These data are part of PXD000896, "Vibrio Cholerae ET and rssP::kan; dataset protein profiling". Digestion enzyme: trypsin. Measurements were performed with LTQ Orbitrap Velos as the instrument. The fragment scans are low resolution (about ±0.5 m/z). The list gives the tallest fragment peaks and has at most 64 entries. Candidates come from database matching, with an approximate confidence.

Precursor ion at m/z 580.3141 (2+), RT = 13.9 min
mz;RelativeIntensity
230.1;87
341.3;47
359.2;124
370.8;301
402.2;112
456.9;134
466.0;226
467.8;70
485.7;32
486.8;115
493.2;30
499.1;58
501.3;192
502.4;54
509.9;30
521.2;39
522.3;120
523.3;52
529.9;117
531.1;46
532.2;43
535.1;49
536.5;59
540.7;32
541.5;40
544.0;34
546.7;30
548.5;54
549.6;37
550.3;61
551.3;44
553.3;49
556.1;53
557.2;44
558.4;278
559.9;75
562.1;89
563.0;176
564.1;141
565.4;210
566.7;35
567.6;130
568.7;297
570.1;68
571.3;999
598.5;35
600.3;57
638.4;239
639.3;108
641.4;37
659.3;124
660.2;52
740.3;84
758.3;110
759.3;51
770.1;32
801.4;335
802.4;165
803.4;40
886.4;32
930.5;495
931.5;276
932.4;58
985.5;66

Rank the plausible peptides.
TKEYHVQVR 99%

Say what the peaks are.
- b2, 230.1
- b3-H2O, 341.3
- b3, 359.2
- b6-H2O^2, 370.8
- y3, 402.2
- y7^2, 466.0
- y4, 501.3
- y4 13C, 502.4
- b4, 522.3
- b4 13C, 523.3
- y8^2, 529.9
- p-H2O^2, 571.3
- y5, 638.4
- y5 13C, 639.3
- b5, 659.3
- b5 13C, 660.2
- b6-H2O, 740.3
- b6, 758.3
- b6 13C, 759.3
- y6, 801.4
- y6 13C, 802.4
- b7, 886.4
- y7, 930.5
- y7 13C, 931.5
- b8, 985.5